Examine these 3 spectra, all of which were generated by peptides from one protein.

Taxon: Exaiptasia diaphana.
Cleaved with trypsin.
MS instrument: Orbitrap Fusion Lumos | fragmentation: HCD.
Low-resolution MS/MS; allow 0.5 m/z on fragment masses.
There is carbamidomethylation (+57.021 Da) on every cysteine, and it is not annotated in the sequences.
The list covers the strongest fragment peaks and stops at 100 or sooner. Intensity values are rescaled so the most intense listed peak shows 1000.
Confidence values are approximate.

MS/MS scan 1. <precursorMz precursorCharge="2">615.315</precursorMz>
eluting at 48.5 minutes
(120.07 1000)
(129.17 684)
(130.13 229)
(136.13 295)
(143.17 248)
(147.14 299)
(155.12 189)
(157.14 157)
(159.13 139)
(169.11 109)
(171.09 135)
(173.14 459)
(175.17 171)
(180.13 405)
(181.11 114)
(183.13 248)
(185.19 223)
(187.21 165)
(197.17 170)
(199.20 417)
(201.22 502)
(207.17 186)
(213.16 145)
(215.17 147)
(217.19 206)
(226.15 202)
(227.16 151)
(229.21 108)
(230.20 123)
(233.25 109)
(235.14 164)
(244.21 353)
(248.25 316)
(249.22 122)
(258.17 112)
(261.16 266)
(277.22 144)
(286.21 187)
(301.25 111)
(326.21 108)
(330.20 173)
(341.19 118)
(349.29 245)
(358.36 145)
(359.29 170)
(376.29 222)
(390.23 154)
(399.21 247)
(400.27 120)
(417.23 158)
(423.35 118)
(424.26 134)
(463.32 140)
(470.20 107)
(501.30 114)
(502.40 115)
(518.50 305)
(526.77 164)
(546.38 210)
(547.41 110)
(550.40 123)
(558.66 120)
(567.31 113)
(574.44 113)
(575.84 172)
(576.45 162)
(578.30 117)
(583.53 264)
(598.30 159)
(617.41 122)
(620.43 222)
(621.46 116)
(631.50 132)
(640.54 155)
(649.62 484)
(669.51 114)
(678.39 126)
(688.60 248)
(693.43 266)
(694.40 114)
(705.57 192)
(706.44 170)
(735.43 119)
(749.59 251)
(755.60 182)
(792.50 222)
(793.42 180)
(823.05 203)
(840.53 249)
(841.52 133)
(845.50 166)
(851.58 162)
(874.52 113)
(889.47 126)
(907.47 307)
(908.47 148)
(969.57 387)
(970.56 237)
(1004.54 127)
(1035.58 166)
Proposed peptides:
#1 IM[Oxidation]EFFGIQTK (confident)
Marked peaks: 120.07 immonium F; 129.17 y1-H2O; 147.14 y1; 230.20 y2-H2O; 233.25 a2; 248.25 y2; 261.16 b2; 359.29 y3-NH3; 376.29 y3; 390.23 b3; 546.38 y5; 693.43 y6; 694.40 y6 isotope; 840.53 y7; 841.52 y7 isotope; 969.57 y8; 970.56 y8 isotope

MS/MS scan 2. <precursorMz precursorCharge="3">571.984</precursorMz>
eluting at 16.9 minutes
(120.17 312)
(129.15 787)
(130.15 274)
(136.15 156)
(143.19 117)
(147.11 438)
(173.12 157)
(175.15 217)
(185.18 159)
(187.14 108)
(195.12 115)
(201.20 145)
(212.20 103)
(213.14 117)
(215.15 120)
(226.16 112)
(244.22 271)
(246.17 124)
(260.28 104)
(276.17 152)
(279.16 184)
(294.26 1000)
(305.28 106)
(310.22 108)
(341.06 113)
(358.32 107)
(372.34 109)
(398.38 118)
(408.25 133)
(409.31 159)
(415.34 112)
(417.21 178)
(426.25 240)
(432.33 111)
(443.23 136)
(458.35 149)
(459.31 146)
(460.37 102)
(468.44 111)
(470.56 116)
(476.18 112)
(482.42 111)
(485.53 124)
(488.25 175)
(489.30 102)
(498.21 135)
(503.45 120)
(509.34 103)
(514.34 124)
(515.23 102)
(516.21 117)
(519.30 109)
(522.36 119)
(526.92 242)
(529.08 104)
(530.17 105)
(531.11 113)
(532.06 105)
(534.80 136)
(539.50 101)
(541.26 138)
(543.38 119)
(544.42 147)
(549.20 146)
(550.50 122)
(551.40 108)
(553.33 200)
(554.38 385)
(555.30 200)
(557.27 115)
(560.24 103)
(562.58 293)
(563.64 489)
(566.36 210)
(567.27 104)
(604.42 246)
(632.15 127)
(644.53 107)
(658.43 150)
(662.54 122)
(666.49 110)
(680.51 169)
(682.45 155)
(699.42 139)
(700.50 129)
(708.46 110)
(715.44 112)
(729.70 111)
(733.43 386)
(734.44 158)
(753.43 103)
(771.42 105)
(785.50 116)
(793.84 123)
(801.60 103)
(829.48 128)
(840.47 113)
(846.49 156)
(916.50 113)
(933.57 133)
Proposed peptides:
#1 KKTGPPATSLETADAVK (confident)
Marked peaks: 129.15 y1-H2O or b2^2; 147.11 y1; 246.17 y2; 358.32 b3; 432.33 y4; 503.45 y5; 553.33 y11^2; 604.42 y6; 680.51 b7; 699.42 b14^2; 729.70 y15^2; 733.43 y7; 734.44 y7 isotope; 846.49 y8; 933.57 y9

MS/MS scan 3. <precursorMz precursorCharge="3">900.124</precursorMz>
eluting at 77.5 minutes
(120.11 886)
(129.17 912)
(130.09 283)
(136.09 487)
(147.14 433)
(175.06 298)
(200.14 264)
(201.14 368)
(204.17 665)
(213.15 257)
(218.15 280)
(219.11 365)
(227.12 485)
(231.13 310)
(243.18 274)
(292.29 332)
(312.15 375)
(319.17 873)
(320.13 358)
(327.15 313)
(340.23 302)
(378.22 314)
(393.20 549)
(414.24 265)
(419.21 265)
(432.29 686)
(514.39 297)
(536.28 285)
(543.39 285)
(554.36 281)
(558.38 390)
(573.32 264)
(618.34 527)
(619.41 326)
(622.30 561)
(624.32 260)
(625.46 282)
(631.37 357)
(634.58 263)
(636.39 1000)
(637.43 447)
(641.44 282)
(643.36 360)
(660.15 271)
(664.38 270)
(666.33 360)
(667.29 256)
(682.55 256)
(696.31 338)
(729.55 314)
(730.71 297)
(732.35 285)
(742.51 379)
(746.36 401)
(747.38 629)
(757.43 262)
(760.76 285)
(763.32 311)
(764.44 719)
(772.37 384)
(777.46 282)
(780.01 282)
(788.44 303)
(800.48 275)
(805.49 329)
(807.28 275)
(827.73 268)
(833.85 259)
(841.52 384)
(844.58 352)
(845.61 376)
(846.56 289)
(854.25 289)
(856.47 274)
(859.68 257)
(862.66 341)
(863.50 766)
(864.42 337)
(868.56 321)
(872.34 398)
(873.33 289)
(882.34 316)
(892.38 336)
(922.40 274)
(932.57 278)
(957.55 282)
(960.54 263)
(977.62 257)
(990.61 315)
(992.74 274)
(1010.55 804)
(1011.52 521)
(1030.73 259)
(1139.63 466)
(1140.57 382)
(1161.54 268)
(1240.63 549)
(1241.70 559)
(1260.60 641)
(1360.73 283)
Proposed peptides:
#1 YKPTQPEISSEVVTEFVQGFLDGK (confident)
Marked peaks: 120.11 immonium F; 129.17 y1-H2O; 136.09 immonium Y; 147.14 y1; 204.17 y2; 292.29 b2; 319.17 y3; 414.24 y4-H2O; 432.29 y4; 618.34 b5; 636.39 y6; 637.43 y6 isotope; 764.44 y7; 863.50 y8; 864.42 y8 isotope; 957.55 b8; 992.74 y18^2; 1010.55 y9; 1011.52 y9 isotope; 1139.63 y10; 1140.57 y10 isotope; 1240.63 y11; 1260.60 b11

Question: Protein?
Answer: Protein disulfide-isomerase (A0A913X8F3).

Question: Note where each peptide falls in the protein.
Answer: KKTGPPATSLETADAVK (128-144), IMEFFGIQTK (297-306), YKPTQPEISSEVVTEFVQGFLDGK (324-347).

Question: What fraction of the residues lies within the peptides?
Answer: In residues: 51 of 520, or 10%.